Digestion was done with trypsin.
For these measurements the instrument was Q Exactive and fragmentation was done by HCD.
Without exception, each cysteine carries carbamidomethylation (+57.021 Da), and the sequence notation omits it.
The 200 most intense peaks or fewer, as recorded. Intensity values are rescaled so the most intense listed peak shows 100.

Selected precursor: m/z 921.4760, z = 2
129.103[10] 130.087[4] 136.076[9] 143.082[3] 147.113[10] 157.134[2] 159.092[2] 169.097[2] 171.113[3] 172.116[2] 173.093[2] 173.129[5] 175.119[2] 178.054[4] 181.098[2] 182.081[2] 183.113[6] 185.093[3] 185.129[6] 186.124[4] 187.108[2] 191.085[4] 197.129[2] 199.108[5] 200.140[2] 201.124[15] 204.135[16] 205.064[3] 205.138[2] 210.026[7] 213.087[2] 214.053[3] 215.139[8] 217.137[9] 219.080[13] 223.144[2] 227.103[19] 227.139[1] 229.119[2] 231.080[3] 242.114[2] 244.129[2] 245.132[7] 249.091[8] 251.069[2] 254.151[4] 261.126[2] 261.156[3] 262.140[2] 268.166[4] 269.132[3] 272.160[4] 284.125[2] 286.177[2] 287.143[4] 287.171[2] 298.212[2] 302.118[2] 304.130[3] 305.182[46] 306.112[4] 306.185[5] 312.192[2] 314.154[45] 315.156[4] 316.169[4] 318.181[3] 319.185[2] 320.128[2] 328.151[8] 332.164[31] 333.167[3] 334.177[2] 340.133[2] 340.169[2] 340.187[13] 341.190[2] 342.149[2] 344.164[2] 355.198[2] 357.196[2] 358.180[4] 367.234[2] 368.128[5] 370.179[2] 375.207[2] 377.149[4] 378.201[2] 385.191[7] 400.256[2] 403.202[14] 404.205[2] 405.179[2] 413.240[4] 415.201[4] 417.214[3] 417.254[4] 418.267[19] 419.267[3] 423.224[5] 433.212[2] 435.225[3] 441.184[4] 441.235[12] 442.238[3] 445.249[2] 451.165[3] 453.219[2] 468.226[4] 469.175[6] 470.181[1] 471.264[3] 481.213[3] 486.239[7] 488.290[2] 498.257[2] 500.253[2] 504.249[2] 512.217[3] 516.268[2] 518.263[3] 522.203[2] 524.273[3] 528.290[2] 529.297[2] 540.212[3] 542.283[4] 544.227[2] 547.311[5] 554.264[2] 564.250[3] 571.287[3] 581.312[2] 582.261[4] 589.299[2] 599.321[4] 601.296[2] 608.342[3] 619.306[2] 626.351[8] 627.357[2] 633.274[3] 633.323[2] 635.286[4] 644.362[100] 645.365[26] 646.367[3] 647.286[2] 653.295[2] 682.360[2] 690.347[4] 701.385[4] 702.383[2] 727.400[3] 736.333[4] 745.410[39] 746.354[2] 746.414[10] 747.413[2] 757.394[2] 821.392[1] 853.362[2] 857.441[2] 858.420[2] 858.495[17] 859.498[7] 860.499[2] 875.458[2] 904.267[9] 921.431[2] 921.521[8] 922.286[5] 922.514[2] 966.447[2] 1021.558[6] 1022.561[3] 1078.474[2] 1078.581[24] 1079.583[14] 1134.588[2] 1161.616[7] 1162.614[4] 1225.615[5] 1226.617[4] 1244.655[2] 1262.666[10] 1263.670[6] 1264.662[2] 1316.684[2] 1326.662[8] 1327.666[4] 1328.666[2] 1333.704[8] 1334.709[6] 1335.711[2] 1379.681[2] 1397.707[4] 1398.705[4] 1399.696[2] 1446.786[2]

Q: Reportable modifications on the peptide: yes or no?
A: Yes, list oxidation on M7.

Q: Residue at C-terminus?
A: K (lysine).

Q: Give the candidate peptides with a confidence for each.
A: ISMLATM(ox)GYITPEITGK
ID confidence: 0.99
Competing matches: none in contention

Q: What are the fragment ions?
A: 129.10 = y1-H2O | 130.09 = y1-NH3 | 136.08 = imm Y | 147.11 = y1 | 157.13 = internal-LA-CO | 171.11 = internal-TP-CO | 173.09 = internal-AT | 173.13 = a2 | 181.10 = internal-TP-H2O | 183.11 = b2-H2O | 185.13 = internal-LA | 186.12 = y2-H2O | 187.11 = y2-NH3 | 191.09 = internal-SM-CO | 197.13 = internal-IT-H2O | 199.11 = internal-TP | 201.12 = b2 | 204.14 = y2 | 205.06 = internal-M(ox)G | 205.14 = y2 isotope | 215.14 = internal-IT | 217.14 = internal-ML-CO | 219.08 = internal-SM | 227.10 = internal-PE | 231.08 = internal-TM(ox)-H2O | 245.13 = internal-ML | 249.09 = internal-TM(ox) | 254.15 = internal-ITG-H2O | 268.17 = internal-LAT-H2O | 272.16 = internal-ITG | 286.18 = internal-LAT | 287.17 = y3-H2O | 302.12 = internal-ATM(ox)-H2O | 305.18 = y3 | 306.11 = internal-TM(ox)G | 306.19 = y3 isotope | 312.19 = internal-ITP | 314.15 = b3-H2O | 315.16 = b3-H2O isotope | 316.17 = internal-MLA | 320.13 = internal-ATM(ox) | 328.15 = internal-TPE | 332.16 = b3 | 333.17 = b3 isotope | 334.18 = internal-GYI | 340.19 = internal-PEI | 341.19 = internal-PEI isotope | 368.13 = internal-M(ox)GY | 377.15 = internal-ATM(ox)G | 378.20 = internal-YIT | 400.26 = y4-H2O | 403.20 = internal-SMLA | 404.21 = internal-SMLA isotope | 417.21 = internal-MLAT | 417.25 = a4 | 418.27 = y4 | 419.27 = y4 isotope | 433.21 = internal-LATM(ox) | 435.23 = internal-GYIT | 441.24 = internal-ITPE | 442.24 = internal-ITPE isotope | 445.25 = b4 | 469.18 = internal-TM(ox)GY | 470.18 = internal-TM(ox)GY isotope | 481.21 = internal-M(ox)GYI | 498.26 = internal-PEITG | 547.31 = y5 | 599.32 = b6-H2O | 626.35 = y6-H2O | 627.36 = y6-H2O isotope | 644.36 = y6 | 645.37 = y6 isotope | 646.37 = y6 2nd isotope | 690.35 = y13-H2O^2+ | 727.40 = y7-H2O | 745.41 = y7 | 746.35 = b7-H2O | 746.41 = y7 isotope | 747.41 = y7 2nd isotope | 757.39 = b8-CH4SO | 821.39 = b8 | 858.50 = y8 | 859.50 = y8 isotope | 860.50 = y8 2nd isotope | 966.45 = b9-H2O | 1021.56 = y9 | 1022.56 = y9 isotope | 1078.58 = y10 | 1079.58 = y10 isotope | 1134.59 = b11-CH4SO | 1161.62 = y11-CH4SO | 1162.61 = y11-CH4SO isotope | 1225.62 = y11 | 1226.62 = y11 isotope | 1262.67 = y12-CH4SO | 1263.67 = y12-CH4SO isotope | 1326.66 = y12 | 1327.67 = y12 isotope | 1328.67 = y12 2nd isotope | 1333.70 = y13-CH4SO | 1334.71 = y13-CH4SO isotope | 1335.71 = y13-CH4SO 2nd isotope | 1379.68 = y13-H2O | 1397.71 = y13 | 1398.71 = y13 isotope | 1446.79 = y14-CH4SO

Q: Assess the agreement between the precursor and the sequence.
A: The theoretical value, m/z 921.4730, yields a relative error of +3.2 ppm.

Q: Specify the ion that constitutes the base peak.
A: m/z 644.362 is y6: the last 6 residues (PEITGK), charge 1+.

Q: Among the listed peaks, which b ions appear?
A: b2, b3, b4 and b8.